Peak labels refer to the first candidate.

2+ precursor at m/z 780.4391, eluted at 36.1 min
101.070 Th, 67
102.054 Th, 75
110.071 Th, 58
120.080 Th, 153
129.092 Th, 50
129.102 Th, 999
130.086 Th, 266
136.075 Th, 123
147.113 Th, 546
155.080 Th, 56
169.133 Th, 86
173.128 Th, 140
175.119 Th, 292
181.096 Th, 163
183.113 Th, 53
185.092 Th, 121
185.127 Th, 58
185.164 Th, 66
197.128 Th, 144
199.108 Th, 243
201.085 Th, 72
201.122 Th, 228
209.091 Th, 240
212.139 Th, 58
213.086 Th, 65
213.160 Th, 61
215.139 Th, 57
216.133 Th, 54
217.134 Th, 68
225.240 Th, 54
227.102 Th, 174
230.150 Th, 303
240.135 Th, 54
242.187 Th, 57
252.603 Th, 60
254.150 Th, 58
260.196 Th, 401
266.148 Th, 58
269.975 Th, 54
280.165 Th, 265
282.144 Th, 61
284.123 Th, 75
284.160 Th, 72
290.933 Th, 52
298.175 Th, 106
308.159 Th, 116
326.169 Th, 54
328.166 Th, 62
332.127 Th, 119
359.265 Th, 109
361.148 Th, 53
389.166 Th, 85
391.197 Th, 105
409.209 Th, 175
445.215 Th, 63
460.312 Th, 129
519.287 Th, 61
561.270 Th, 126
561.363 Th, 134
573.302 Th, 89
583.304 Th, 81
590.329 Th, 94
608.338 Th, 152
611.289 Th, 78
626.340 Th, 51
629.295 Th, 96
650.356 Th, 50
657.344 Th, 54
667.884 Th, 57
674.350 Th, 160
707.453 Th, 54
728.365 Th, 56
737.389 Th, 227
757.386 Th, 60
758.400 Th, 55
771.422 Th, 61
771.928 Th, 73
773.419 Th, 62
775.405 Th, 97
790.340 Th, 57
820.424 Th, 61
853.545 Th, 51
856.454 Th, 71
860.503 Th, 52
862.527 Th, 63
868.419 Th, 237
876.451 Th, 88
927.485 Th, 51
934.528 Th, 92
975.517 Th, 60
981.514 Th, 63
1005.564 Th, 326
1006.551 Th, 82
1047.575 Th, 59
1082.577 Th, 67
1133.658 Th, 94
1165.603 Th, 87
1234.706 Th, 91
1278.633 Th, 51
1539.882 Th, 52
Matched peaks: 102.054 a1, 129.102 y1-H2O, 130.086 y1-NH3, 147.113 y1, 199.108 a2, 209.091 b2-H2O, 227.102 b2, 242.187 y2-H2O, 260.196 y2, 298.175 a3, 308.159 b3-H2O, 326.169 b3, 332.127 internal AEM, 359.265 y3, 409.209 b4-H2O, 460.312 y4, 561.363 y5, 608.338 b6-H2O, 771.928 p-NH3 2+, 868.419 b8-H2O, 934.528 y8, 981.514 b9-H2O, 1005.564 y9, 1133.658 y10, 1234.706 y11
Candidate: EPVTKAEMLTTVIK
Confidence in the match: 0.99
Molecular formula: C69H122N16O22S; Theoretical neutral mass: 1558.8640 Da; Explained intensity: 44%; Backbone bonds with an ion: 10 of 13; Neutral mass: 1558.864 Da; Residues whose order the peaks leave open: E1-P2, E7-L9

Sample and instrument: Sample details: run type: standard. Dissociation method: HCD. Material: synthetic peptides.